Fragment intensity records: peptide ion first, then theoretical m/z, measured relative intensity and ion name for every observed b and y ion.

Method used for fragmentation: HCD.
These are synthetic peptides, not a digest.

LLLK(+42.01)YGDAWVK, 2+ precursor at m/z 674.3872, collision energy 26
147.113 8 y_1
227.175 55 b_2
246.181 7 y_2
340.259 10 b_3
432.261 5 y_3
503.298 11 y_4
504.761 16 y_8^2
510.365 19 b_4
561.303 79 y_9^2
617.845 15 y_10^2
618.325 8 y_5
673.428 6 b_5
675.346 41 y_6
838.409 100 y_7
845.477 2 b_7
916.514 2 b_8
1008.515 57 y_8
1102.593 3 b_9
1121.599 55 y_9
1201.662 3 b_10
1234.683 3 y_10

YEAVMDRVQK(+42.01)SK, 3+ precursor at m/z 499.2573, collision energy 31
147.113 5 y_1
234.145 6 y_2
293.113 18 b_2
364.150 4 b_3
394.243 5 y_6^2
404.250 5 y_3
451.756 2 y_7^2
517.277 20 y_8^2
566.811 21 y_9^2
602.329 100 y_10^2
631.377 1 y_5
666.851 40 y_11^2
787.478 2 y_6
902.505 3 y_7
1033.546 7 y_8
1132.614 1 y_9

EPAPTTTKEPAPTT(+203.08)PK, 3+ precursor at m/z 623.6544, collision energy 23
244.166 2 y_2
298.140 6 b_3
373.700 56 y_5^2
413.719 8 b_8^2
457.745 41 y_7^2
478.240 10 b_9^2
548.293 16 y_3
562.285 5 b_11^2
586.314 6 y_9^2
636.838 6 y_10^2
649.340 3 y_4
687.362 11 y_11^2
737.885 6 y_12^2
746.393 100 y_5
786.412 38 y_13^2
817.430 6 y_6
821.930 14 y_14^2
826.430 3 b_8
914.483 33 y_7
955.473 3 b_9

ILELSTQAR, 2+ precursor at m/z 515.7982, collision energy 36
175.119 11 y_1
227.175 32 b_2
246.156 4 y_2
356.218 10 b_3
374.215 5 y_3
475.262 11 y_4
562.294 47 y_5
657.382 2 b_6
675.378 55 y_6
804.421 100 y_7
917.505 25 y_8

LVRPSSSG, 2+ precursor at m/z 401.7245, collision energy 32
163.071 69 y_2
213.160 13 b_2
277.176 4 b_5^2
369.261 46 b_3
434.188 12 y_5
553.346 35 b_5
590.289 100 y_6
640.378 72 b_6
689.358 62 y_7
727.410 11 b_7

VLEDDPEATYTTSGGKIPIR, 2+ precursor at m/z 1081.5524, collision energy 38
175.119 27 y_1
213.160 48 b_2
342.202 4 b_3
385.256 100 y_3
457.229 6 b_4
498.340 25 y_4
572.256 6 b_5
626.435 4 y_5
683.456 12 y_6
740.478 30 y_7
795.928 12 y_15^2
827.510 35 y_8
928.557 55 y_9
1029.605 73 y_10
1192.668 69 y_11
1293.716 67 y_12
1364.753 34 y_13
1493.796 6 y_14
1590.849 38 y_15

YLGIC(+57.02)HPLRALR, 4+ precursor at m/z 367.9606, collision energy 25
175.119 3 y_1
277.155 3 b_2
288.184 1 y_7^3
341.527 13 y_8^3
363.243 29 y_6^2
379.222 7 y_9^3
398.229 38 y_10^3
431.772 30 y_7^2
435.924 14 y_11^3
511.787 100 y_8^2
568.329 10 y_9^2
596.840 44 y_10^2
725.478 1 y_6

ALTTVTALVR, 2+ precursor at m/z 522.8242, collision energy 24
175.119 6 y_1
185.128 51 b_2
274.187 6 y_2
286.176 21 b_3
329.716 3 y_6^2
380.240 2 y_7^2
387.224 5 b_4
387.271 9 y_3
430.764 29 y_8^2
458.309 21 y_4
486.292 7 b_5
487.306 3 y_9^2
559.356 100 y_5
587.340 2 b_6
658.425 47 y_6
759.472 44 y_7
860.520 76 y_8

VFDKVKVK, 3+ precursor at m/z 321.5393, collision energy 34
147.113 100 y_1
246.181 95 y_2
247.144 2 b_2
301.223 21 y_5^2
358.737 29 y_6^2
374.276 74 y_3
432.271 17 y_7^2
473.345 91 y_4
490.266 46 b_4
601.440 49 y_5
716.466 53 y_6

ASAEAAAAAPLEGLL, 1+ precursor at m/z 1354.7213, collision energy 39
132.102 14 y_1
159.076 53 b_2
230.114 41 b_3
245.186 20 y_2
302.207 6 y_3
359.156 91 b_4
430.193 85 b_5
431.250 9 y_4
501.230 100 b_6
572.267 76 b_7
641.387 27 y_6
643.305 20 b_8
712.424 3 y_7
714.342 2 b_9

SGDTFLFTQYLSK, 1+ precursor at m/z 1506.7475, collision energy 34
147.113 14 y_1
234.145 47 y_2
260.088 16 b_3
347.229 30 y_3
361.135 53 b_4
508.204 95 b_5
510.292 64 y_4
621.288 100 b_6
638.351 43 y_5
739.398 70 y_6
768.356 38 b_7
869.404 22 b_8
886.467 53 y_7
997.463 15 b_9
999.551 18 y_8
1160.526 13 b_10
1273.610 7 b_11